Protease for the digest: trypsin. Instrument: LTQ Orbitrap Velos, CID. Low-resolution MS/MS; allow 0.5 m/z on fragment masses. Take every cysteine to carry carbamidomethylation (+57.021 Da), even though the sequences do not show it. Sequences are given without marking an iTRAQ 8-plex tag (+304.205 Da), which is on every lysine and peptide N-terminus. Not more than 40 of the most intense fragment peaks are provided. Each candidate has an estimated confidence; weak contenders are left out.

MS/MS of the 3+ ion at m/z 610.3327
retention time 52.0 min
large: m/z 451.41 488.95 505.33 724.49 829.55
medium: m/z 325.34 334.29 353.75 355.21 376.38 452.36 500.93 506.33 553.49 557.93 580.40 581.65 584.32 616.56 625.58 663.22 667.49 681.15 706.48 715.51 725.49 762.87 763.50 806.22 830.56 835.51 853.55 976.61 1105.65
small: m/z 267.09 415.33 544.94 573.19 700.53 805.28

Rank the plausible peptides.
1. AEPLNFEGSEK (99%)

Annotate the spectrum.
{"451.41": "y1+", "580.40": "y2+", "667.49": "y3+", "334.29": "y3++", "724.49": "y4+", "853.55": "y5+", "500.93": "y6++", "557.93": "y7++", "663.22": "y9++", "376.38": "b1+", "505.33": "b2+", "715.51": "b4+", "829.55": "b5+", "415.33": "b5++", "976.61": "b6+", "488.95": "b6++", "1105.65": "b7+", "553.49": "b7++", "625.58": "b9++", "706.48": "y4-H2O+", "835.51": "y5-H2O+", "584.32": "b3-H2O+", "616.56": "b9-H2O++", "681.15": "b10-H2O++", "452.36": "y1+ isotope", "506.33": "b2+ isotope", "725.49": "y4+ isotope", "830.56": "b5+ isotope"}

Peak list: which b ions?
b1, b2, b4, b5, b6, b7 and b9.

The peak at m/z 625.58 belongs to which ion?
The identity of the m/z 625.58 peak is b9++: the first 9 residues (AEPLNFEGS), charge 2+.

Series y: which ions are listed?
y1, y2, y3, y4, y5, y6, y7 and y9.

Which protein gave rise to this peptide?
Beta-hexosaminidase subunit beta (Hexb, Q6AXR4, Rattus norvegicus), residues 444 to 454 (not unique: other genes encoding it, 1).